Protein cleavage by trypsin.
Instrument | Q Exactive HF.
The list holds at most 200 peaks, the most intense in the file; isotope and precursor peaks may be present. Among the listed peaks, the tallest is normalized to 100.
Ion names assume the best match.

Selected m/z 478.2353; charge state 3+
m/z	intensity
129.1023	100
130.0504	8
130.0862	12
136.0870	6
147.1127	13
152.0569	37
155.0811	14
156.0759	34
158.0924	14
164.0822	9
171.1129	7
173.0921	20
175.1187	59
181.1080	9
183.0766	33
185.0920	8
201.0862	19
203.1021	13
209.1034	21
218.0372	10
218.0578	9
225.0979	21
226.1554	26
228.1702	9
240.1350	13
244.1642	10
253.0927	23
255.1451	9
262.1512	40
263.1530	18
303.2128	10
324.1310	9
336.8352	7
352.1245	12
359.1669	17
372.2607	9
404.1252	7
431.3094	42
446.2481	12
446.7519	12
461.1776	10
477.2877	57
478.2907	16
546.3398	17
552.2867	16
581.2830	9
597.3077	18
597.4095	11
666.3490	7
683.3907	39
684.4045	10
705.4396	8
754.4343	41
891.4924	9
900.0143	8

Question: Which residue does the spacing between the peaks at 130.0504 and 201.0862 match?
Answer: The residue mass of alanine (A) is 71.0371, which matches the gap of 71.0358.

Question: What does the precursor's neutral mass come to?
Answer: 1431.684 Da, the result of (m/z minus 1.00728) times 3.

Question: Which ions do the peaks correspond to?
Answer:
130.0504: b1
158.0924: y1-NH3
173.0921: a2
175.1187: y1
183.0766: b2-H2O
201.0862: b2
303.2128: y2
324.1310: DHA internal
431.3094: y3
446.2481: y7^2+
446.7519: y7^2+ isotope
546.3398: y4
552.2867: y9^2+
683.3907: y5
754.4343: y6
891.4924: y7

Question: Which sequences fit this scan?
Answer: [Acetyl]-SAEPDHAHDKKR
ID confidence: 0.99
Competing matches: none

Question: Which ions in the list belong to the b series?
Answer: b1 and b2.

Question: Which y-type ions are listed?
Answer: y1, y2, y3, y4, y5, y6, y7 and y9.

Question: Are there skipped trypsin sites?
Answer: The chain stayed uncut after K10 and K11, which makes 2.